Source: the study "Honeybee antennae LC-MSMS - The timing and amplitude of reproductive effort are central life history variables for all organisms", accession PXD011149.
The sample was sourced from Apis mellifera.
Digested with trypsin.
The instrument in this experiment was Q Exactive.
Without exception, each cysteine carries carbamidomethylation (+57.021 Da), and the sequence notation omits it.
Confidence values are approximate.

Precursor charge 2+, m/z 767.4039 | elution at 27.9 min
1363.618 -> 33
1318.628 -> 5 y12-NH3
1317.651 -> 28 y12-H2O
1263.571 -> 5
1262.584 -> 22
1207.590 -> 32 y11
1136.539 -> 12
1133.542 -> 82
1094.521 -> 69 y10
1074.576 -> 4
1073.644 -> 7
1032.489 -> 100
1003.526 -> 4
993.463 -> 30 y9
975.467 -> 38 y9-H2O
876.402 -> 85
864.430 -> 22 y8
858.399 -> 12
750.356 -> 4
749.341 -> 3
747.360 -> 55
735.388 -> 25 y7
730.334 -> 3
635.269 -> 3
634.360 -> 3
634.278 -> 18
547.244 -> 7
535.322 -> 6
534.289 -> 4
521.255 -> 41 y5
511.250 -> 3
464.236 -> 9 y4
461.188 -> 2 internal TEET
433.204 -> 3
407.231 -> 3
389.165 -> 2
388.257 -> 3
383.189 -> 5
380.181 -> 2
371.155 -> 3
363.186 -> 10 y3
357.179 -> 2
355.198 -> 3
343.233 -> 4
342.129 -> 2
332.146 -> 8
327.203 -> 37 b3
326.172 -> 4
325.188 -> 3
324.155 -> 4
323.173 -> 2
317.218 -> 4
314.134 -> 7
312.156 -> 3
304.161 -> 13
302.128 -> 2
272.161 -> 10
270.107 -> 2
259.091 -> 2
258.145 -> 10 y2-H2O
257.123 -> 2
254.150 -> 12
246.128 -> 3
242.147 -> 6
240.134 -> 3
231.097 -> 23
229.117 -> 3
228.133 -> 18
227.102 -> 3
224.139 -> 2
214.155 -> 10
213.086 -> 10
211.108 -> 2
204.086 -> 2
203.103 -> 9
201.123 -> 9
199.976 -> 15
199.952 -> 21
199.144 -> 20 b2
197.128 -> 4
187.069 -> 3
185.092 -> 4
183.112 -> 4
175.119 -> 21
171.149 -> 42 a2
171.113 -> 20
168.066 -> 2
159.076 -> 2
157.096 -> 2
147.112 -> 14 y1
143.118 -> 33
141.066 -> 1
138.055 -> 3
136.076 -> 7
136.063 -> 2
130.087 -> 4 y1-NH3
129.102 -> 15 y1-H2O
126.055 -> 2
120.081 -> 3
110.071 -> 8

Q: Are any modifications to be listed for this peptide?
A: No, nothing to report.

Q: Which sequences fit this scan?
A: VVQLTEETLGTSEK
Confidence: confident, 99%
Close rivals: none close
Probable co-eluting peptide: AVTETGVELSNEER, charge 2, m/z 767.37; its peaks: 171.113 -> b2, 175.119 -> y1, 272.161 -> b3, 304.161 -> y2, 433.204 -> y3, 547.244 -> y4, 634.278 -> y5, 747.360 -> y6, 876.402 -> y7, 1032.489 -> y9, 1133.542 -> y10, 1262.584 -> y11